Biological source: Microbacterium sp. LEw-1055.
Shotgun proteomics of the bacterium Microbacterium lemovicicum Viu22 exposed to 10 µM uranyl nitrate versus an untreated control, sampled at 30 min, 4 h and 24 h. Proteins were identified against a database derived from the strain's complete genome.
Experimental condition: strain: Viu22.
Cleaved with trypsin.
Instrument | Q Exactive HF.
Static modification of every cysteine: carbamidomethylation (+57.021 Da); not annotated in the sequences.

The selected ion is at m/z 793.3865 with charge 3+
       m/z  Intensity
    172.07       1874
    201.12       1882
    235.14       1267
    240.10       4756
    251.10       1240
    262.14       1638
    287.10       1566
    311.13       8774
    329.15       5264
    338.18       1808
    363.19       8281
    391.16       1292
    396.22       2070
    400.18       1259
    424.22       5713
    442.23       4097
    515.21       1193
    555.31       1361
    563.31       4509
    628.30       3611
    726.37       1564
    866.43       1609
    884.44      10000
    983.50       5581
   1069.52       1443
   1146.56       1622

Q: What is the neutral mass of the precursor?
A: With 1.00728 as the proton mass, (m/z − 1.00728) × 3 = 2377.138 Da.

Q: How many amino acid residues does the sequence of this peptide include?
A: Peptide length = 21 residues.

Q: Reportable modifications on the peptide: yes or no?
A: Nope.

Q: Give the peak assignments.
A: 884.44 (y8) | 311.13 (b3-H2O) | 363.19 (y3) | 424.22 (b4-H2O) | 983.50 (y9) | 329.15 (b3) | 240.10 (b2-H2O) | 563.31 (y5) | 442.23 (b4) | 201.12 (int. SI) | 262.14 (y2) | 1146.56 (y10) | 866.43 (y8-H2O) | 287.10 (int. NGD) | 1069.52 (b10) | 555.31 (b5) | 400.18 (int. INGD) | 251.10 (int. YS)

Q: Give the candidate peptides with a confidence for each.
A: EQAIINGDIDYYVGTYSITDK
How sure: highly likely, 95%

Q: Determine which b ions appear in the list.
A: b3, b4, b5 and b10.